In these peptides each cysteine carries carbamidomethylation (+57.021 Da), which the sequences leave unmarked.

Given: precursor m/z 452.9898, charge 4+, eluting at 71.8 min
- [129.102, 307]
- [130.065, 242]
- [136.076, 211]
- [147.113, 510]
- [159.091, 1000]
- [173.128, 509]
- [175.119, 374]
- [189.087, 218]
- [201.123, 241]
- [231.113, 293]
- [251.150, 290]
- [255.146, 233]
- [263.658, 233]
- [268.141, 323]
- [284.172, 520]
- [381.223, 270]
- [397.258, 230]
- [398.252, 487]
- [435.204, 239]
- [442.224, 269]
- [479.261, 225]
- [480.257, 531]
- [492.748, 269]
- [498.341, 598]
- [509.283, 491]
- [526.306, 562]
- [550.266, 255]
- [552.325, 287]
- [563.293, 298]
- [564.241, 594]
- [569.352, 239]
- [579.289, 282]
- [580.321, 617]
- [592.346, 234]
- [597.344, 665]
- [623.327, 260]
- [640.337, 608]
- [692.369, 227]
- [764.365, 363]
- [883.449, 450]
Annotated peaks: 129.102 = y1-H2O+, 147.113 = y1+, 159.091 = immonium W, 251.150 = int LH, 255.146 = b4-NH3++, 263.658 = b4++, 268.141 = b2-NH3+, 284.172 = y2+, 381.223 = b3-NH3+, 397.258 = y3+, 398.252 = b3+, 442.224 = y7++, 492.748 = y8++, 509.283 = b4-NH3+, 526.306 = b4+, 550.266 = y9++, 569.352 = a5+, 580.321 = b5-NH3+, 597.344 = b5+, 623.327 = y5-NH3+, 640.337 = y5+, 883.449 = y7+
Ranking:
* QRLQALDTGWNELHK [0.99]
PTMs: none; Monoisotopic mass: 1807.9329 Da; Explained intensity: 60%; Cleavages seen: 10 of 14; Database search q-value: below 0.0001; Source protein: Spectrin beta chain, non-erythrocytic 1 (Sptbn1, Q62261); Residues: 1142-1156; Protein's organism: Mus musculus

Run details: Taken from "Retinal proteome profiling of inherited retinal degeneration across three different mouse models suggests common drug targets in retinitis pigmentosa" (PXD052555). Sample origin: Mus musculus. Sample conditions: material: retina; genotype: Pde6b rd10 homozygous; health: retinitis pigmentosa model; time: postnatal day 38; setting: dark rearing to postnatal day 28, then cyclic light rearing for 9 days; sex: male. Protease: trypsin. Recorded with HCD fragmentation (instrument: Q Exactive).